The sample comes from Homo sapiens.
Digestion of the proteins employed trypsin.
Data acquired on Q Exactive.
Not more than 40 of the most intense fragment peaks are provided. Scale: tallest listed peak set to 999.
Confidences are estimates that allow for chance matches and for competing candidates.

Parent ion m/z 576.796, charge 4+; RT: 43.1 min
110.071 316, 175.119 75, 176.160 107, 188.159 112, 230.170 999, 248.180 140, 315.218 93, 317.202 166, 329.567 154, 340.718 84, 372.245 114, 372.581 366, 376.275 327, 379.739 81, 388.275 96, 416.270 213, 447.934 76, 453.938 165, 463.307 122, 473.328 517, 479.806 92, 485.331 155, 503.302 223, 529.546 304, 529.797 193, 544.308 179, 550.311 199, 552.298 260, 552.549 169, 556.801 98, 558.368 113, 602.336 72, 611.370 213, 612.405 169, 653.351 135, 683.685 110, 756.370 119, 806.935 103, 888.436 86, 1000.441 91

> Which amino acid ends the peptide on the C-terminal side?
The residue is lysine (K).

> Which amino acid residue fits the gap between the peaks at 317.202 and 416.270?
A gap of 99.068 fits valine (V), residue mass 99.068.

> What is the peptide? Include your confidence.
[TMT6plex]-SVSC[Carbamidomethyl]S[Phospho]DEDEK[TMT6plex]PRK[TMT6plex], 95%

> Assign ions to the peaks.
y1 +K[TMT6plex] 376.275; y3++ +PR 315.218; y4+++ +K[TMT6plex] 329.567; y5++ +E 558.368; y5+++ 372.581; y7+++ +ED 453.938; b1 +[TMT6plex]-S 317.202; b2 +V 416.270; b3 +S 503.302; y3-NH3 612.405; y4-NH3++ 485.331; a2 388.275; precursor-H3PO4++++ 552.298; int(DEK[TMT6plex]) 602.336; tag ion 230.170; precursor-H3PO4++++ isotope 552.549